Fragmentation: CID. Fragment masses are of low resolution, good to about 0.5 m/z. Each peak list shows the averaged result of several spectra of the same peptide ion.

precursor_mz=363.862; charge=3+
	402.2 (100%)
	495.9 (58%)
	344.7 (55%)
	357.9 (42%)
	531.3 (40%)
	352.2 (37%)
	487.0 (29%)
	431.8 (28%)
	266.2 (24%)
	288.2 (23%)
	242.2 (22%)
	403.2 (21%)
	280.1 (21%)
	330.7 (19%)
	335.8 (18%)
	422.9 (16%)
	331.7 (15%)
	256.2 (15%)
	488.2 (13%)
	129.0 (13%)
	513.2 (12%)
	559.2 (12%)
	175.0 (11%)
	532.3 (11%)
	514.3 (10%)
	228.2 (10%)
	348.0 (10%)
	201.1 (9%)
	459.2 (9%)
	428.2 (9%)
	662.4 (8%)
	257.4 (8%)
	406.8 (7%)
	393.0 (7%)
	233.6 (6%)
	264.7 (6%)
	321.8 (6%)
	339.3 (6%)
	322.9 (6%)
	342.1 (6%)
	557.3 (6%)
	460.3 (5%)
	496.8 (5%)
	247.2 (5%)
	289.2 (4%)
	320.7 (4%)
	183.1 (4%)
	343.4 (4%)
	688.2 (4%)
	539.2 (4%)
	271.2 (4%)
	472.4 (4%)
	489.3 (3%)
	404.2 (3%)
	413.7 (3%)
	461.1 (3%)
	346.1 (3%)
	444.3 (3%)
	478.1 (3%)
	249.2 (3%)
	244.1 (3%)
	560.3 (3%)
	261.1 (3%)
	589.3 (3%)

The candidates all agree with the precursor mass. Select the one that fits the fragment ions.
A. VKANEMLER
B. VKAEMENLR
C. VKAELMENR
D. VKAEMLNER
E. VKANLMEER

Pick B, VKAEMENLR. Matched b and y ion counts: 7 for A, 15 for B, 9 for C, 11 for D and 6 for E.

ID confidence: confident
Peak identities:
y1	175.0
y2	288.2
y3	402.2
y4	531.3
y4++	266.2
y5	662.4
y7++	431.8
y8++	495.9
b2	228.2
b4	428.2
b5	559.2
b5++	280.1
b6	688.2
b6++	344.7
y4-H2O	513.2
b6-H2O++	335.8
precursor-H2O+++	357.9
y3 isotope	403.2
y4 isotope	532.3
b5 isotope	560.3